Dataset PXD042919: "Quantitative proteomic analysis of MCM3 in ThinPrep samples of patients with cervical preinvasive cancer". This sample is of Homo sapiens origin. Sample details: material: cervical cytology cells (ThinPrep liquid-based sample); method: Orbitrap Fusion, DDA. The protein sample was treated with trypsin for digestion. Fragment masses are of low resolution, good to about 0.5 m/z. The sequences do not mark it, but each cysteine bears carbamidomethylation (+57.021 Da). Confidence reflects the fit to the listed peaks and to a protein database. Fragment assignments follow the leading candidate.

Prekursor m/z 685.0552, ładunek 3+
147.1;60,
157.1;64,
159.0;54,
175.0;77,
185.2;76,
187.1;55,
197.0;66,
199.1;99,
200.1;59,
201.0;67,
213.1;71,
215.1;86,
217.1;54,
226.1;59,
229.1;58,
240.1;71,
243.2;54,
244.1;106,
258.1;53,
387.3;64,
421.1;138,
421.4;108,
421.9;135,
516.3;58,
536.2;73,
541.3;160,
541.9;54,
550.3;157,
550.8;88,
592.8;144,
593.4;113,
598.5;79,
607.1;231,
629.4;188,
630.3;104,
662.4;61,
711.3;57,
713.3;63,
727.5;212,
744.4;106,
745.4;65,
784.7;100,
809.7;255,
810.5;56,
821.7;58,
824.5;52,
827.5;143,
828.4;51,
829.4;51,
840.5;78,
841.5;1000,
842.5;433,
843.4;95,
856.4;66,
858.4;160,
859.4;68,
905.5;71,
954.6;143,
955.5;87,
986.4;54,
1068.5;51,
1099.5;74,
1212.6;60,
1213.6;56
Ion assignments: 175.0 is y1 +R, 387.3 is y3 +VL, 516.3 is y4 +E, 629.4 is y5 +L, 744.4 is y6 +D, 841.5 is y7 +P, 421.4 is y7++, 954.6 is y8 +L, 905.5 is y15++, 244.1 is b3 +SGV, 858.4 is b8, 986.4 is b9 +K, 1099.5 is b10 +L, 550.3 is b10++, 1212.6 is b11 +L, 607.1 is b11++, 157.1 is y1-H2O, 727.5 is y6-NH3, 824.5 is y7-NH3, 226.1 is b3-H2O, 711.3 is b7-H2O, 840.5 is b8-H2O, 541.3 is b10-H2O++, 745.4 is y6 iso1, 842.5 is y7 iso1, 859.4 is b8 iso1, 955.5 is y8 iso1, 1213.6 is b11 iso1
Interpretation: SGVEKEVEKLLPDLEVLR (0.99)
Chemical formula: C91H157N23O30 | Monoisotopic mass: 2052.1467 Da | Precursor error: -1.4 ppm | Explained intensity: 58% | Backbone bonds with an ion: 10 of 17 | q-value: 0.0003 | Protein match: Envoplakin (EVPL, Q92817)